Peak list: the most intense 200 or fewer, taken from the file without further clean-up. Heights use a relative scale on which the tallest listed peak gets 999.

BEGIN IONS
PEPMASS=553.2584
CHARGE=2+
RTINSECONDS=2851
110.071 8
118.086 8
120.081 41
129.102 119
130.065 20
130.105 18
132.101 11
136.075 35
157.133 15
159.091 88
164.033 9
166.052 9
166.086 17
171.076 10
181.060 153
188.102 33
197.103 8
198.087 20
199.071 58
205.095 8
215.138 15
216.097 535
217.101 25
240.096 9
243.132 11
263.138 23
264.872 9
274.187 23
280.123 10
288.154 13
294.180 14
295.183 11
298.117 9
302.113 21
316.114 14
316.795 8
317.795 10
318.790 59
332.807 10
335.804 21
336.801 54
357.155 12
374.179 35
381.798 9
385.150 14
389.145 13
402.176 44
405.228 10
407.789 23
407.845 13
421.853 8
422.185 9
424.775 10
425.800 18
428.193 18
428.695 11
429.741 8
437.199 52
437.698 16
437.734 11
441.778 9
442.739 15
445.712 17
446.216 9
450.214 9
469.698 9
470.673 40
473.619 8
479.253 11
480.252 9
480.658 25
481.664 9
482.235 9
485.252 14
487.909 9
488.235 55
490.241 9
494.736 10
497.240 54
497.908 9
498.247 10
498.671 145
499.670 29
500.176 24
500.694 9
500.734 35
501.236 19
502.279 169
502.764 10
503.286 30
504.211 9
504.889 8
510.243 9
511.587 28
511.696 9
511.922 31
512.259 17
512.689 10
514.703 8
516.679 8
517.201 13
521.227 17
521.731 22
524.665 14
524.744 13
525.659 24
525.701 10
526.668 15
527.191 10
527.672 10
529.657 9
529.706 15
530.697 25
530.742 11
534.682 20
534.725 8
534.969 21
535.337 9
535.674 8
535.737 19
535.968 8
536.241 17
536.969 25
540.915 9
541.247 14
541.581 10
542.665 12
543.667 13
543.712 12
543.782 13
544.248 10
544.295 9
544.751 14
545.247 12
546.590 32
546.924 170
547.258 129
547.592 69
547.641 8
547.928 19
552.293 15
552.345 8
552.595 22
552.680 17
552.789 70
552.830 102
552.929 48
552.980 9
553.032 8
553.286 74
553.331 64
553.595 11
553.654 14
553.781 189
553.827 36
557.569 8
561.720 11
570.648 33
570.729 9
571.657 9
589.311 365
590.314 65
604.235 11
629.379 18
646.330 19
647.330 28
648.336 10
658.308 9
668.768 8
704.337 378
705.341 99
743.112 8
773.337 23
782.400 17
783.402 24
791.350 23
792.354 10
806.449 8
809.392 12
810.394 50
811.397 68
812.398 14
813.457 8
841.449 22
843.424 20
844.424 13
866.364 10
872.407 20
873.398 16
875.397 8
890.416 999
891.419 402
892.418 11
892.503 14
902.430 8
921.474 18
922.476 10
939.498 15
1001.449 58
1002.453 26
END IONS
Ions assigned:
y1 118.09
W immonium 159.09
a2 188.10
b2-H2O 198.09
b2-NH3 199.07
b2 216.10
b2 iso1 217.10
y4-NH3++ 243.13
y2 274.19
WD internal 302.11
a3 374.18
b3-NH3 385.15
WDS internal 389.15
b3 402.18
y3 405.23
y7-NH3++ 437.20
y7-NH3++ iso1 437.70
y7++ 445.71
y7++ iso1 446.22
y4-NH3 485.25
y8-H2O++ 500.73
y8-H2O++ iso1 501.24
y4 502.28
y4 iso1 503.29
b4 517.20
precursor-H2O++ 544.25
y5 589.31
y5 iso1 590.31
b5 604.24
y6 704.34
y6 iso1 705.34
y7-H2O 872.41
y7-NH3 873.40
y7 890.42
y7 iso1 891.42
y7 iso2 892.42
y8-NH3 1001.45
y8-NH3 iso1 1002.45
Proposed peptide: SQWDSPMRV
Certainty: very high
Alternatives: none in contention
Modified residues: none
Formula: C47H72N14O15S
Monoisotopic mass: 1104.5022 Da
Matched intensity: 50%
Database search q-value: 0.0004
From protein: Intermembrane lipid transfer protein VPS13B (VPS13B, Q7Z7G8)
Location: 2961-2969
Species: Homo sapiens
Stretches of unproven order: S1-Q2

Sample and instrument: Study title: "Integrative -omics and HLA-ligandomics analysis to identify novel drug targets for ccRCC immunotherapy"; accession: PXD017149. This sample is of Homo sapiens origin. Sample conditions: material: tumor tissue; clinical group: clear cell renal cell carcinoma; extract: HLA class I peptides (W6/32 immunoprecipitation). The peptides went into the measurement without being digested by a protease. The instrument in this experiment was LTQ Orbitrap; ions were fragmented by HCD.